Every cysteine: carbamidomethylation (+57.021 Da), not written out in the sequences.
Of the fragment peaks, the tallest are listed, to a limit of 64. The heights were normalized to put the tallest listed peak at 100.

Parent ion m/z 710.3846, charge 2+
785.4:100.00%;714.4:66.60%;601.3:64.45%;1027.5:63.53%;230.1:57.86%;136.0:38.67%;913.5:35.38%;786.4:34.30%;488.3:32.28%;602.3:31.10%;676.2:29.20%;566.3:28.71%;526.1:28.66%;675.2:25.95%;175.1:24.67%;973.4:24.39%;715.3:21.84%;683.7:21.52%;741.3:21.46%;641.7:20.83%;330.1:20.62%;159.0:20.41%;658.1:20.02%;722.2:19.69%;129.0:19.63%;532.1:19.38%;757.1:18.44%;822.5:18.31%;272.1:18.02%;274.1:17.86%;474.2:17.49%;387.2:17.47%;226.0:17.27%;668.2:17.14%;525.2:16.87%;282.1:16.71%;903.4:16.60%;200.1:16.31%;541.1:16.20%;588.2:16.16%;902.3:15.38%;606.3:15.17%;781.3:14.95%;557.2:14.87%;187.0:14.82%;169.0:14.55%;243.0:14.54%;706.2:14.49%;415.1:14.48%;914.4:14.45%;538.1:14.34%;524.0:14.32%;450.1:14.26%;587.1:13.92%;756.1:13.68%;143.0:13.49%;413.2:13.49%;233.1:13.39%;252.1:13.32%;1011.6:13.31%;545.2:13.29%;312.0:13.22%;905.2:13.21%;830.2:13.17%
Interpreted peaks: 175.1 y1; 274.1 y2; 387.2 y3; 488.3 y4; 601.3 y5; 714.4 y6; 785.4 y7; 913.5 y8; 1027.5 y9; 230.1 b2; 706.2 b6; 136.0 Imm-Y; 602.3 y5 isotope; 715.3 y6 isotope; 786.4 y7 isotope
Top candidate: DNYNQAILTLVR
Certainty: almost certain, 99%
Also possible: none
Theoretical neutral mass: 1418.7518 Da
Precursor mass error: +2.0 ppm
Intensity explained: 42%
Backbone bonds with an ion: 10 of 11
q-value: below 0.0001
Source protein: Hemolysin-type calcium-binding region (Tery_3470, Q10YW4)
Location: 751-762
Neutral mass: 1418.755 Da
Order taken from the database: D1-N2

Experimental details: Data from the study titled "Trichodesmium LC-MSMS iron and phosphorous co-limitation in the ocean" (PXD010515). The sample was prepared from Trichodesmium erythraeum IMS101. Recorded for this sample: strain: IMS101. Digest: trypsin. MS instrument: Orbitrap Fusion. The fragment scans are low resolution (about ±0.5 m/z).